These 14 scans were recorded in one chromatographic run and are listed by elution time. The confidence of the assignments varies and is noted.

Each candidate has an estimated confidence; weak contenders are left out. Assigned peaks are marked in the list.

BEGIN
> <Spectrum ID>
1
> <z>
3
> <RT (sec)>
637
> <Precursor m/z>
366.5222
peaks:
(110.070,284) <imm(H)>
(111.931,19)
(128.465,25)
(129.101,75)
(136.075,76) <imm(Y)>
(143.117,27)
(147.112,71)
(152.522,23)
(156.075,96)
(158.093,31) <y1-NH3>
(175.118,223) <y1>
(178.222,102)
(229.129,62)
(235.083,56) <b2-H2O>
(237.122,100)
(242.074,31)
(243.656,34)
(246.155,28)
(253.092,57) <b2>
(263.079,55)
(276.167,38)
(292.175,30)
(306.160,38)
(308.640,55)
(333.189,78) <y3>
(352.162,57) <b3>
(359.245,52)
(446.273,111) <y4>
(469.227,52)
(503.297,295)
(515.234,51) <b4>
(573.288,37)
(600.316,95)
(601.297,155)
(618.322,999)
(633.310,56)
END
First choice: HDVYHLTGR (prob. 90%)
Modifications: none | Theoretical neutral mass: 1096.5414 Da | Precursor neutral mass: 1096.545 Da

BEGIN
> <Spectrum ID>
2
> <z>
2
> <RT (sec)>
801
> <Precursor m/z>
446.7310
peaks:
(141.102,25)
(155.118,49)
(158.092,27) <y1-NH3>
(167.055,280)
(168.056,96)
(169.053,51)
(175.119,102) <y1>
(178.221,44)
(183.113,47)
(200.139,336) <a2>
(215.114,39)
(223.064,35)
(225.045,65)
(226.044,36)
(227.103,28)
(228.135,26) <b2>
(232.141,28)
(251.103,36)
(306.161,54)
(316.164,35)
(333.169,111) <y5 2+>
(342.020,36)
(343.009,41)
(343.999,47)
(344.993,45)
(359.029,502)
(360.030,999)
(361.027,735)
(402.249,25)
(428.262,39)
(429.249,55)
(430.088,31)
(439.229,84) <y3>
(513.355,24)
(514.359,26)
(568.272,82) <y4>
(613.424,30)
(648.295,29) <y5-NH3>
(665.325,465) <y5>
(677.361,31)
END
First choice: NIPEYTR (prob. 60%)
Precursor neutral mass: 891.447 Da

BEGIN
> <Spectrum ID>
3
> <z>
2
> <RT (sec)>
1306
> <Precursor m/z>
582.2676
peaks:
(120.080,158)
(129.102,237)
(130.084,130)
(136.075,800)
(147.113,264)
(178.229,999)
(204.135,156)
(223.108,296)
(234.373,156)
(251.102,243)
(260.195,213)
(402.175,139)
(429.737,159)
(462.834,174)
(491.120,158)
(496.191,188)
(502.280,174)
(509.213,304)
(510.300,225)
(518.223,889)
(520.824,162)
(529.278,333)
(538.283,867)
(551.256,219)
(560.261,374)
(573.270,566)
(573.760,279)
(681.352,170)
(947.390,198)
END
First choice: no peptide assigned
Precursor neutral mass: 1162.521 Da

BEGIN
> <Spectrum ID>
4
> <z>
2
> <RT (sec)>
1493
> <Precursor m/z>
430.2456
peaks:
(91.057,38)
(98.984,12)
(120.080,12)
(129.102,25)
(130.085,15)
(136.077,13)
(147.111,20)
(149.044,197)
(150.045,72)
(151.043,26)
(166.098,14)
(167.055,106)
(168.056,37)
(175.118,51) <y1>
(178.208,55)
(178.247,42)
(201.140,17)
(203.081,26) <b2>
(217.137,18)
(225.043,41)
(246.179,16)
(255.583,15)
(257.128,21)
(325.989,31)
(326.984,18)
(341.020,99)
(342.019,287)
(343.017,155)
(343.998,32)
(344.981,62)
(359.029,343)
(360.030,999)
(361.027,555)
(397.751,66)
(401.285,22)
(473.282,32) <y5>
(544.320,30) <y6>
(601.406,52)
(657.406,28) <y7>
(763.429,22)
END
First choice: AMLAAGLGR (prob. 60%)
Precursor neutral mass: 858.477 Da

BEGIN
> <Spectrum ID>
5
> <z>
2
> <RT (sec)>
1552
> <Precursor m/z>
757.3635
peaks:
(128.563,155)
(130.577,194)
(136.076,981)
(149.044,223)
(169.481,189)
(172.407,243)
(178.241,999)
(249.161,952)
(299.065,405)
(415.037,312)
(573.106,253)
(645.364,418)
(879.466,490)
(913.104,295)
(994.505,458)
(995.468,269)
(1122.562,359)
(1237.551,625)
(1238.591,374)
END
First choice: no confident match
Precursor neutral mass: 1512.712 Da

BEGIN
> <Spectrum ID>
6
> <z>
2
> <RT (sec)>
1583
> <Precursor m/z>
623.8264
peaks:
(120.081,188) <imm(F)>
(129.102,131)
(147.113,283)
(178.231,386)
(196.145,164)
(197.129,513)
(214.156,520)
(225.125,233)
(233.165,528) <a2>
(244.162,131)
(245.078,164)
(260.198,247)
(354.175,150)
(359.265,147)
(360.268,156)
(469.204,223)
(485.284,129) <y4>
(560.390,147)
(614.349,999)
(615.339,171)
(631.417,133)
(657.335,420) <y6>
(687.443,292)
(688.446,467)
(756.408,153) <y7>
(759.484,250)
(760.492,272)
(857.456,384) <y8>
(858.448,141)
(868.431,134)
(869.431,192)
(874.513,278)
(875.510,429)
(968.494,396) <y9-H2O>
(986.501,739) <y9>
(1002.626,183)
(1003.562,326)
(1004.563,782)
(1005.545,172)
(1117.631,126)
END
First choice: FIETVGDNVPR (prob. 95%)
Modifications: none | Theoretical neutral mass: 1245.6354 Da | Precursor neutral mass: 1245.638 Da

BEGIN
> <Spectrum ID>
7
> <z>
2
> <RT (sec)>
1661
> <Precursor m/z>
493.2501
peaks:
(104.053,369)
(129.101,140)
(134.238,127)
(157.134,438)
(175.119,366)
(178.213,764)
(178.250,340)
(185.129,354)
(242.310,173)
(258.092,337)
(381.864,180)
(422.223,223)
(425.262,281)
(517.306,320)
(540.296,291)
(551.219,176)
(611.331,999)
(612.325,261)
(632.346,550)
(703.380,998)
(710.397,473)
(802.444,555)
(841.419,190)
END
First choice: no confident match
Precursor neutral mass: 984.486 Da

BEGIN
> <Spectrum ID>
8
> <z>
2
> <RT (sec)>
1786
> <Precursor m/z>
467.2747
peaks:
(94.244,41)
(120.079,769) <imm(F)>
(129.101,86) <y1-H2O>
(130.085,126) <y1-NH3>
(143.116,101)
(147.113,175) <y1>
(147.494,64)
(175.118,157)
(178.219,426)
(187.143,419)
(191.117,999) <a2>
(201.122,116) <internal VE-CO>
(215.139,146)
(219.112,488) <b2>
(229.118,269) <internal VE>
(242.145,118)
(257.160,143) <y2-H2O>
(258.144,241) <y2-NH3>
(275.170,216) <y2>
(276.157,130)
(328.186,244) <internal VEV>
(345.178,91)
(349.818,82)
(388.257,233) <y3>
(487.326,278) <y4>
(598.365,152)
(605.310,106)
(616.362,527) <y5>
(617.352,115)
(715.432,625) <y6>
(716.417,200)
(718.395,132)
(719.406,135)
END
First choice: AFVEVLQK (prob. 98%)
Modifications: none | Theoretical neutral mass: 932.5331 Da | Precursor neutral mass: 932.535 Da

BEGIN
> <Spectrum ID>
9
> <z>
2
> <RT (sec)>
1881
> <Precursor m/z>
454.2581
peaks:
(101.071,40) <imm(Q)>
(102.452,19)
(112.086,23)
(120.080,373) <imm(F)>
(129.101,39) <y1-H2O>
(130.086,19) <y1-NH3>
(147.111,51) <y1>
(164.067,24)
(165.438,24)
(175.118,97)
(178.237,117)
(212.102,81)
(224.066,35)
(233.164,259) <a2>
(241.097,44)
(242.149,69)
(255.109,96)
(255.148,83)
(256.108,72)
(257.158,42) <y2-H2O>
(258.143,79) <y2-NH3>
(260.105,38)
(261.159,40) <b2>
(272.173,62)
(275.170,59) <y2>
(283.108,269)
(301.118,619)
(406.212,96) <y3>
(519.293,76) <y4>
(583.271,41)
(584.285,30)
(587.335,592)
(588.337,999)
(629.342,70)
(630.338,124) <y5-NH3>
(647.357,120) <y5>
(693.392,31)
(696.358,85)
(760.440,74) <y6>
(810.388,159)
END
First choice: FLQIMQK (prob. 98%)
Modifications: none | Theoretical neutral mass: 906.4997 Da | Precursor neutral mass: 906.502 Da

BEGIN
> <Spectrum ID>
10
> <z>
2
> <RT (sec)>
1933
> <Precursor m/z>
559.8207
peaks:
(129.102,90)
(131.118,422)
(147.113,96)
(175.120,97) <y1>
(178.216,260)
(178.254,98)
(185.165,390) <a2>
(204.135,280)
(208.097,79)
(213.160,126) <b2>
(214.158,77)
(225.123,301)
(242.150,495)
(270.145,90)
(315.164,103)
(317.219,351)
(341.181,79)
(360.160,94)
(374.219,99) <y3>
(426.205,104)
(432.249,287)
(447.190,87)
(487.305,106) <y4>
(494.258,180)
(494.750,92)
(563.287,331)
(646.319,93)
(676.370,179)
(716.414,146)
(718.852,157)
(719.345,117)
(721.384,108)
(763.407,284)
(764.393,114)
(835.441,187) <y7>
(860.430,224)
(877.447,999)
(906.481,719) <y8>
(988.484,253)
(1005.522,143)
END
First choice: LVANSFLAQR (prob. 80%)
Precursor neutral mass: 1117.627 Da
Another precursor seems to contribute: LQNSLMDIGK [z=2] - y1 (147.113) | y2 (204.135) | b2 (242.150) | y3 (317.219) | y4 (432.249) | y5 (563.287) | y6 (676.370) | y7 (763.407) | y8 (877.447)

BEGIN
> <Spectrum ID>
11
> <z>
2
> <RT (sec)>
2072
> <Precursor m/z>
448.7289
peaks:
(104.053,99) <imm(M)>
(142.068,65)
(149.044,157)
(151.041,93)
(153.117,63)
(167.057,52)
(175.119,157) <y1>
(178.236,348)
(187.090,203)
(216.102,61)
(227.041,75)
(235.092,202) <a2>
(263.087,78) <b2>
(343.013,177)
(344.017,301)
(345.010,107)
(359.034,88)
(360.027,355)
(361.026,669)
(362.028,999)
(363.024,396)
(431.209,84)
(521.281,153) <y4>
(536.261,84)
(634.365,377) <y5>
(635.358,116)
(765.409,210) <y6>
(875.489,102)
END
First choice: MMLAFQR (prob. 80%)
Precursor neutral mass: 895.443 Da

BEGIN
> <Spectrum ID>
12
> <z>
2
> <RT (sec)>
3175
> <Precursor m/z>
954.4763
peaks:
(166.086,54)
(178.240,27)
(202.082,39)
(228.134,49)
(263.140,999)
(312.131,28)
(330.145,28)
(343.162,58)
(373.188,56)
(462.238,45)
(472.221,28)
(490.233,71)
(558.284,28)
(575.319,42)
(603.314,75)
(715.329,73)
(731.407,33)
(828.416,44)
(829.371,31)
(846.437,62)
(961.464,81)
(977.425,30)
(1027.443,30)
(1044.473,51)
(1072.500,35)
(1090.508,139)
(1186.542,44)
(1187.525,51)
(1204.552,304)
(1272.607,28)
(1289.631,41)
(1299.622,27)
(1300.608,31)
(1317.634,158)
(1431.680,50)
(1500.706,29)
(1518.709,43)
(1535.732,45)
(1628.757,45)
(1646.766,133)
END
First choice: unknown
Precursor neutral mass: 1906.938 Da

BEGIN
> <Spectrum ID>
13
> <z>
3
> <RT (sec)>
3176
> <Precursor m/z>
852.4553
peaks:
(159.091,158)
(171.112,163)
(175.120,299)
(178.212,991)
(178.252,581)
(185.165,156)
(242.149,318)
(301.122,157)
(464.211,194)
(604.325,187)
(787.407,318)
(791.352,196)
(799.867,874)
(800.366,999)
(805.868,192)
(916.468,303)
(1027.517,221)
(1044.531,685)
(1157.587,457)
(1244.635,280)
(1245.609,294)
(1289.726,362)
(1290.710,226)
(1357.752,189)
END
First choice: unidentified
Precursor neutral mass: 2554.344 Da

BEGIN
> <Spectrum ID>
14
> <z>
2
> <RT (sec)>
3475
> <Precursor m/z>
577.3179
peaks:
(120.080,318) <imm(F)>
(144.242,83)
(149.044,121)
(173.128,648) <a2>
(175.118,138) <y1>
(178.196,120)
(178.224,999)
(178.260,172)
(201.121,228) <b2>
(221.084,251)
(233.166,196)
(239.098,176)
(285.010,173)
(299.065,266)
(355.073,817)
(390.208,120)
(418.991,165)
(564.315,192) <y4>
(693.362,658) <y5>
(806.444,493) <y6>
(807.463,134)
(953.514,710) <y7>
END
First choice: SLFIEFLER (prob. 95%)
Modifications: none | Theoretical neutral mass: 1152.6179 Da | Precursor neutral mass: 1152.621 Da

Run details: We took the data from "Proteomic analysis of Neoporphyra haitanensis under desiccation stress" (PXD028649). The material is from Pyropia haitanensis. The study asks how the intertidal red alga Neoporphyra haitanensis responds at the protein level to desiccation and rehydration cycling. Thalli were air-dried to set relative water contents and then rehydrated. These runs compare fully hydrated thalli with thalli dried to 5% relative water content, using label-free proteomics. enzyme=trypsin. These are HCD spectra acquired on Orbitrap Fusion Lumos.